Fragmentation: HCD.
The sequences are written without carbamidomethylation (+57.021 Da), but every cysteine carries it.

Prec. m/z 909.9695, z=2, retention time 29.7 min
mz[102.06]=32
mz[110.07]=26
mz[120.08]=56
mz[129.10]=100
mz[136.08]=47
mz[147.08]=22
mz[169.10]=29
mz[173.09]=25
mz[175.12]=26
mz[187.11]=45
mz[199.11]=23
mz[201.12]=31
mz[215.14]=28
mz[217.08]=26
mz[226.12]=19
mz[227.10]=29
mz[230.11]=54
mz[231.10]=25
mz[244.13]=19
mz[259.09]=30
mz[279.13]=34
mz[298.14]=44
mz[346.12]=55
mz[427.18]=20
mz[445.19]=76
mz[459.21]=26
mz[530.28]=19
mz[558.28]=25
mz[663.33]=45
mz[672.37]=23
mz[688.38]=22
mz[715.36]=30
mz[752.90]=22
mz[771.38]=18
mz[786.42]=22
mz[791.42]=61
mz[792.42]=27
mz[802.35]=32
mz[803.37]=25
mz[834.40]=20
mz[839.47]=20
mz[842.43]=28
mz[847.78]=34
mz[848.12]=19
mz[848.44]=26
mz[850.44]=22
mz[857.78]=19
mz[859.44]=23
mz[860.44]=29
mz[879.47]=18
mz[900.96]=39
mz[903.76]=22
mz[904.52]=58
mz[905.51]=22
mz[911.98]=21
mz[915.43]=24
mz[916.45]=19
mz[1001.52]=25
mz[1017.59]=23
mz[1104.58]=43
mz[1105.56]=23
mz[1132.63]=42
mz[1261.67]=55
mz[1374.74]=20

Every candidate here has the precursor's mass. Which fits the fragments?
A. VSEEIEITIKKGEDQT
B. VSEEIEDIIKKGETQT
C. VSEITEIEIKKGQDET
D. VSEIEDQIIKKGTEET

Answer: B
How many b and y ions match? 9 for A, 15 for B, 4 for C and 7 for D.

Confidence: confident
Peaks accounted for: 102.06 [y1-H2O], 169.10 [b2-H2O], 187.11 [b2], 217.08 [int(SE)], 230.11 [y2-H2O], 231.10 [y2-NH3], 259.09 [int(EE)], 298.14 [b3-H2O], 346.12 [int(SEE)], 427.18 [b4-H2O], 445.19 [b4], 459.21 [int(SEEI)], 530.28 [a5], 558.28 [b5], 663.33 [y6], 786.42 [b14 2+], 791.42 [y7], 802.35 [b7], 850.44 [b15 2+], 860.44 [y15 2+], 900.96 [precursor-H2O 2+], 904.52 [y8], 915.43 [b8], 1017.59 [y9], 1132.63 [y10], 1261.67 [y11], 1374.74 [y12]